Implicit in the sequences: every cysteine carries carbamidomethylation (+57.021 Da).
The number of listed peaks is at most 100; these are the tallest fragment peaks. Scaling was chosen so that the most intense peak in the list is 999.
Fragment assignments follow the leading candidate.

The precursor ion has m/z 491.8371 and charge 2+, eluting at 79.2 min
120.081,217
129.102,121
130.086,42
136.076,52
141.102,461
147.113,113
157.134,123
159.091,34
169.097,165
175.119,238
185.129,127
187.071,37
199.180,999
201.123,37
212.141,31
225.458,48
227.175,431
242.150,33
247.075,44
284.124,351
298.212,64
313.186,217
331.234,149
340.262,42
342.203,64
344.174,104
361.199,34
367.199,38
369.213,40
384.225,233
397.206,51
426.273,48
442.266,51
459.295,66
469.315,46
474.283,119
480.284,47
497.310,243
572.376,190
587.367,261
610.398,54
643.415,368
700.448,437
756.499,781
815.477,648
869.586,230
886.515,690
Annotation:
147.113 y1 +K
331.234 y3 +AI
459.295 y4 +Q
572.376 y5 +L
643.415 y6 +A
756.499 y7 +L
869.586 y8 +L
227.175 b2 +IL
340.262 b3 +L
129.102 y1-H2O
130.086 y1-NH3
442.266 y4-NH3
199.180 a2
298.212 internal LLA
313.186 internal ALQ
384.225 internal ALQA
426.273 internal LALQ
Matches:
* ILLALQAIK [confident]
PTMs: none; Elemental formula: C47H87N11O11; Theoretical neutral mass: 981.6587 Da; Precursor mass error: +1.0 ppm; Intensity explained: 46%; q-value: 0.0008; Protein: Uncharacterized protein (LOC101245630, A0A3Q7FV18)

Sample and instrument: The origin of the sample is Solanum lycopersicum. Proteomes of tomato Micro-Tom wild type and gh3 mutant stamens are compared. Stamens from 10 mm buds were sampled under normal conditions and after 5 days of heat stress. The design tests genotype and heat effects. Recorded for this sample: strain: Micro-Tom; material: stamens from 10 mm floral buds. The enzyme used for digestion was trypsin. Acquisition was done on Q Exactive.